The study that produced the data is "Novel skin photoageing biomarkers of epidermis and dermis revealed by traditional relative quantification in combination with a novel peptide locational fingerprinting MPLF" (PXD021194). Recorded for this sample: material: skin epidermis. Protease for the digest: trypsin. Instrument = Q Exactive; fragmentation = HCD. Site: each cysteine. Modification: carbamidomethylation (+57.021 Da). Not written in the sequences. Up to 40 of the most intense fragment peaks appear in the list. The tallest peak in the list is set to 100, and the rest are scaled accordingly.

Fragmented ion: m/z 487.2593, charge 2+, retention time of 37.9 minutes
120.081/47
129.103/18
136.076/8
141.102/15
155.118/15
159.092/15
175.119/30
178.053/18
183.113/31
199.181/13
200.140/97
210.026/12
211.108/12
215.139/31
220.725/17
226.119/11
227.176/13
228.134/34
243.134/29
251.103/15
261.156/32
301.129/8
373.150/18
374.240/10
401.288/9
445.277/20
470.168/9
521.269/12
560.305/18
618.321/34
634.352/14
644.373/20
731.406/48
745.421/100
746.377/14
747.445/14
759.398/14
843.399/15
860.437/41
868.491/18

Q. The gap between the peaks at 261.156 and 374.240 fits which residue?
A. Observed difference: 113.084. Matching residue: leucine or isoleucine (L/I). Residue mass: 113.084.

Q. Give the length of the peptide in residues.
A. Length: 8 residues.

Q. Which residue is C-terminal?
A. K = lysine.

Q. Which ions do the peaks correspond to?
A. 129.103 y1-H2O; 159.092 W immonium; 200.140 a2; 211.108 b2-NH3; 228.134 b2; 261.156 y2; 373.150 internal WDA; 374.240 y3; 445.277 y4; 560.305 y5; 746.377 y6; 843.399 y7-NH3

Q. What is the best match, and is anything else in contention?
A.
* INWDAINK | 99%

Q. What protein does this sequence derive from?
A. Dermokine (DMKN, Q6E0U4), residues 371 to 378.

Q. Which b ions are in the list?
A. b2.

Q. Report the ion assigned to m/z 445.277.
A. That peak, m/z 445.277, is y4: the last 4 residues (AINK), charge 1+.

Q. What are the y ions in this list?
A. y2, y3, y4, y5 and y6.